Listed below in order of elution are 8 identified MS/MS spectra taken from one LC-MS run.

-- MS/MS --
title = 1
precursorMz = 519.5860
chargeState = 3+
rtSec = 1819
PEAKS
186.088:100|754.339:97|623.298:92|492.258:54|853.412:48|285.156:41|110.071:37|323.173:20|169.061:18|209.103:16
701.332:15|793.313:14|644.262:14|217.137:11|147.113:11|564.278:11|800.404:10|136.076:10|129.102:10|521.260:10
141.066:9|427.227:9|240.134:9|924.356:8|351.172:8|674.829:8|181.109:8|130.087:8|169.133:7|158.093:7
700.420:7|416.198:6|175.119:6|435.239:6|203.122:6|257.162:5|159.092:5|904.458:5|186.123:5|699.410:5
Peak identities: 147.113 is y1 | 564.278 is y5 | 701.332 is y6 | 351.172 is y6^2 | 800.404 is y7 | 674.829 is y12^2 | 209.103 is b2 | 644.262 is b6 | 129.102 is y1-H2O | 130.087 is y1-NH3 | 181.109 is a2 | 110.071 is immonium H | 159.092 is immonium W
Call: HAFGC(+57.02)ALVHSSGWK
Match confidence: fairly high
Mods: carbamidomethylation on C5
Error: +0.5 ppm
Explained intensity: 21%
Backbone bonds with an ion: 6 of 13
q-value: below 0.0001
Protein: Zinc phosphodiesterase ELAC protein 2 (Elac2, Q80Y81)
Taxon: Mus musculus

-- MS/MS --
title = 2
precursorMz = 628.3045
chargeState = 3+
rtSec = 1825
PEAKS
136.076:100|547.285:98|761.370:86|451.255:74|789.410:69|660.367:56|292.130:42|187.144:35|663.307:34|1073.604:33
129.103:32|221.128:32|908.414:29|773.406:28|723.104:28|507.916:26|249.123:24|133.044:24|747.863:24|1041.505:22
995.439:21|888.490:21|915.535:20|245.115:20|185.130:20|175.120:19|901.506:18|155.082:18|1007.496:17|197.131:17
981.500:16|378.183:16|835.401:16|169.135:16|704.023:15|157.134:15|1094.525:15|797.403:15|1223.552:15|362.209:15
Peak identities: 175.120 is y1 | 547.285 is y5 | 660.367 is y6 | 789.410 is y7 | 888.490 is y8 | 835.401 is b7 | 995.439 is b8 | 1223.552 is b10 | 133.044 is immonium C(cam)
Call: KFSNQETC(+57.02)VEIGESVR
Match confidence: fairly high
Mods: carbamidomethylation on C8
Error: +1.4 ppm
Explained intensity: 27%
Backbone bonds with an ion: 6 of 15
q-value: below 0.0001

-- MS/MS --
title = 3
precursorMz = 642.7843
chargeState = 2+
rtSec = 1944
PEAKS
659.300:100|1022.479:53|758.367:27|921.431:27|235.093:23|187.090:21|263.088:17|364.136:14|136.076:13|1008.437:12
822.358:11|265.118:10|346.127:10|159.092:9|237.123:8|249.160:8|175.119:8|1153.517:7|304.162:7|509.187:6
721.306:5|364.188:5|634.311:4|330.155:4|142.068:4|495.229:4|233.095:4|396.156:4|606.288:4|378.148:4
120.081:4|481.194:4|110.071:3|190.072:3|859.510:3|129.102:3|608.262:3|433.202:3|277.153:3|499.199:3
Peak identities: 175.119 is y1 | 304.162 is y2 | 433.202 is y3 | 659.300 is y5 | 330.155 is y5^2 | 758.367 is y6 | 921.431 is y7 | 1022.479 is y8 | 1153.517 is y9 | 263.088 is b2 | 364.136 is b3 | 346.127 is b3-H2O | 509.187 is b4-H2O | 608.262 is b5-H2O | 235.093 is a2 | 233.095 is MT internal | 237.123 is TY-CO internal | 265.118 is TY internal | 364.188 is TYV internal | 378.148 is MTY-H2O internal | 396.156 is MTY internal | 495.229 is MTYV internal | 136.076 is immonium Y
Call: MMTYVPEEER
Match confidence: high
Mods: none
Error: +1.1 ppm
Explained intensity: 78%
Backbone bonds with an ion: 8 of 9
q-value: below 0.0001
Protein: Torsin-3A (Tor3a, Q9ER38)
Taxon: Mus musculus

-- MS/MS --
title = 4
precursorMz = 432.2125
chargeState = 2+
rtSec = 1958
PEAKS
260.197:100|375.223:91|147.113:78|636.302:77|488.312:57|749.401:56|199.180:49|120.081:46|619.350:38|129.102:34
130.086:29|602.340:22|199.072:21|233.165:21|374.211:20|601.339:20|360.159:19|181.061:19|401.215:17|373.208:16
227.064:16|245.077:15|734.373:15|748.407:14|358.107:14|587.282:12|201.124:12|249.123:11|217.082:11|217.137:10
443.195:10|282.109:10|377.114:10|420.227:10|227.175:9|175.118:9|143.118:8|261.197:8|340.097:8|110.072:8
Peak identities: 147.113 is y1 | 260.197 is y2 | 375.223 is y3 | 488.312 is y4 | 619.350 is y5 | 734.373 is y6 | 245.077 is b2 | 129.102 is y1-H2O | 130.086 is y1-NH3 | 601.339 is y5-H2O | 227.064 is b2-H2O | 358.107 is b3-H2O | 217.082 is a2 | 360.159 is DMI internal
Call: EDMIDIK
Match confidence: high
Mods: none
Error: -0.2 ppm
Explained intensity: 51%
Backbone bonds with an ion: 6 of 6
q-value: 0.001
Protein: Ras-related protein Rab-6A (Rab6a, P35279)
Taxon: Mus musculus

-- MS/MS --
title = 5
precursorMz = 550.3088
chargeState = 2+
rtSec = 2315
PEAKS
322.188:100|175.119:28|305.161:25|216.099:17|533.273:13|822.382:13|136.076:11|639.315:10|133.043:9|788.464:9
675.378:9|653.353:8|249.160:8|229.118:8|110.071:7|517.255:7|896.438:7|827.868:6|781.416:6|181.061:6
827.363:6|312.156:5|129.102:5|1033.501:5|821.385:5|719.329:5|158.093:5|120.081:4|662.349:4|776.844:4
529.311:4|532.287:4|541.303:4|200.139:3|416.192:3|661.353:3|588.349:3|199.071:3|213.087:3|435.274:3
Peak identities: 175.119 is y1 | 588.349 is y6 | 675.378 is y7 | 788.464 is y8 | 213.087 is b2 | 312.156 is b3 | 158.093 is y1-NH3 | 541.303 is prec-H2O^2
Call: DPVLSGAIATR
Match confidence: high
Mods: none
Error: -0.3 ppm
Explained intensity: 17%
Backbone bonds with an ion: 5 of 10
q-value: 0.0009
Protein: Choline/ethanolamine kinase (Chkb, O55229)
Taxon: Mus musculus
Probable co-eluting peptide: SQTNLTDC(+57.02)PFHDQPHLMR [z=4] - 216.099 is b2 | 653.353 is y5 | 781.416 is y6 | 896.438 is y7 | 1033.501 is y8

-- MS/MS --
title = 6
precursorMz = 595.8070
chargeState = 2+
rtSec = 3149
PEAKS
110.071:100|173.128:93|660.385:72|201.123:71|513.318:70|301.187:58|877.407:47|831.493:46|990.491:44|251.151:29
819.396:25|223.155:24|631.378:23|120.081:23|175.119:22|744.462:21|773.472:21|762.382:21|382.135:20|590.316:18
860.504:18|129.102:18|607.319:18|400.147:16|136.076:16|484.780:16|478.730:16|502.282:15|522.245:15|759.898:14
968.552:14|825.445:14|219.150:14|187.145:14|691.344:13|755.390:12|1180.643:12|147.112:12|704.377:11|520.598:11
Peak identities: 147.112 is y1 | 301.187 is y3 | 691.344 is y6 | 762.382 is y7 | 877.407 is y8 | 990.491 is y9 | 201.123 is b2 | 129.102 is y1-H2O | 173.128 is a2 | 120.081 is immonium F
Call: SLLDANFEPGK
Match confidence: high
Mods: none
Error: +1.3 ppm
Explained intensity: 35%
Backbone bonds with an ion: 6 of 10
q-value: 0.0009
Protein: Ubiquitin carboxyl-terminal hydrolase 47 (Usp47, Q8BY87)
Taxon: Mus musculus
Probable co-eluting peptide: HLEINPDHSIIETLR [z=3] - 175.119 is y1 | 251.151 is b2 | 607.319 is b5 | 631.378 is y5 | 704.377 is b6 | 744.462 is y6 | 819.396 is b7 | 831.493 is y7 | 968.552 is y8

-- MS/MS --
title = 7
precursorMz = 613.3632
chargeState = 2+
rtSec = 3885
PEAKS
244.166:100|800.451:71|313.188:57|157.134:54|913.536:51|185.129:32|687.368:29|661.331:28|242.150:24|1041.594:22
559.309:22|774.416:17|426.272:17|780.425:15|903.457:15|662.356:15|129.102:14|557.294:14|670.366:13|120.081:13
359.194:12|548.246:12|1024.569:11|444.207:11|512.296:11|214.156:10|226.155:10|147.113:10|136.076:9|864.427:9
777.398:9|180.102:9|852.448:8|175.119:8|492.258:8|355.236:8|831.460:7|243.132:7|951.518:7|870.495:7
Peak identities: 147.113 is y1 | 244.166 is y2 | 359.194 is y3 | 559.309 is y5 | 687.368 is y6 | 800.451 is y7 | 913.536 is y8 | 1041.594 is y9 | 185.129 is b2 | 313.188 is b3 | 426.272 is b4 | 129.102 is y1-H2O | 226.155 is y2-H2O | 1024.569 is y9-NH3 | 512.296 is y9-H2O^2 | 157.134 is a2 | 214.156 is LQ-CO internal | 242.150 is LQ internal | 355.236 is LQI internal | 444.207 is QSID internal
Call: ALQILQSIDPK
Match confidence: high
Mods: none
Error: +3.3 ppm
Explained intensity: 72%
Backbone bonds with an ion: 8 of 10
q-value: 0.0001
Protein: Signal transducing adapter molecule 2 (Stam2, O88811)
Taxon: Mus musculus
Probable co-eluting peptide: RFDEILEASDGIM(+15.99)VAR [z=3] - 175.119 is y1 | 492.258 is y4 | 548.246 is b4 | 661.331 is b5 | 774.416 is b6 | 777.398 is y7 | 864.427 is y8 | 903.457 is b7

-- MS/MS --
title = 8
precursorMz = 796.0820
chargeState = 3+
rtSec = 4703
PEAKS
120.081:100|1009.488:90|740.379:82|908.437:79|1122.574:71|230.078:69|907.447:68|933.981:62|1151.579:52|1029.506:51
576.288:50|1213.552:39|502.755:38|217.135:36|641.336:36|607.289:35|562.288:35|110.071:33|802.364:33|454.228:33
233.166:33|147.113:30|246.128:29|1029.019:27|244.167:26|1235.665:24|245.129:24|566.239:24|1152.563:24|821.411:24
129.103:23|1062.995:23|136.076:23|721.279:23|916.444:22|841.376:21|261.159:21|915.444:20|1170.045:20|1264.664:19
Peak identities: 147.113 is y1 | 821.411 is y7 | 908.437 is y8 | 1009.488 is y9 | 1122.574 is y10 | 1235.665 is y11 | 907.447 is b8 | 454.228 is b8^2 | 502.755 is b9^2 | 1151.579 is b10 | 576.288 is b10^2 | 1264.664 is b11 | 129.103 is y1-H2O | 246.128 is a2 | 217.135 is PF-CO internal | 233.166 is FI-CO internal | 245.129 is PF internal | 261.159 is FI internal | 110.071 is immonium H | 120.081 is immonium F
Call: C(+57.02)IAVHPTQPFILTSSDDMLIK
Match confidence: fairly high
Mods: carbamidomethylation on C1
Error: +7.1 ppm
Explained intensity: 56%
Backbone bonds with an ion: 8 of 20
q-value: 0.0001
Protein: Coatomer subunit beta' (Copb2, O55029)
Taxon: Mus musculus

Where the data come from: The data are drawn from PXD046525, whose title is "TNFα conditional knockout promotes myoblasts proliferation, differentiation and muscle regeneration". Sample organism: Mus musculus. Cleaved with trypsin. Spectra from Orbitrap Exploris 480, fragmentation method HCD.